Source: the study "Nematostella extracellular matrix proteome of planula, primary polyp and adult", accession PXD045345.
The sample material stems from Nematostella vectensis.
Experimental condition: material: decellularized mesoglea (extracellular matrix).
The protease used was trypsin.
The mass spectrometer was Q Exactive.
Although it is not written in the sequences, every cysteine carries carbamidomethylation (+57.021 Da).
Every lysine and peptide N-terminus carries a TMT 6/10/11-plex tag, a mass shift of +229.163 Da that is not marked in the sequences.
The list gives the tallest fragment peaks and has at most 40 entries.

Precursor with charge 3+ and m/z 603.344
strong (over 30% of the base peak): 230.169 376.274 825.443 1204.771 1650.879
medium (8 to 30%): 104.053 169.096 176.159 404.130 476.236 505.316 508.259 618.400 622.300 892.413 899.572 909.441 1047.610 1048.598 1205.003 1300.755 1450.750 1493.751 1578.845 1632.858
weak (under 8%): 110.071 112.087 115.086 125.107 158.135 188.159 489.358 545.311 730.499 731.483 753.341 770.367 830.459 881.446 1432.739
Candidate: YDNMRPALLEK
Certainty: almost certain, 99%
Elemental formula: C75[13C]8H136N18[15N]2O22S; Theoretical neutral mass: 1807.0068 Da; Backbone bonds with an ion: 8 of 10; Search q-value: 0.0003; Protein: Clathrin/coatomer adaptor adaptin-like N-terminal domain-containing protein (NEMVEDRAFT_v1g102295, A7S2T7); Location: 572-582; Neutral mass: 1807.010 Da; Stretches of unproven order: Y1-D2, P6-A7
Peaks accounted for: imm M 104.053; imm R-NH3 112.087; intact tag 230.169; y1 376.274; y2 505.316; b2 508.259; y3 618.400; b3 622.300; y4 731.483; b4 753.341; a5 881.446; b5-NH3 892.413; y6 899.572; b5 909.441; y9 1300.755; b10 1432.739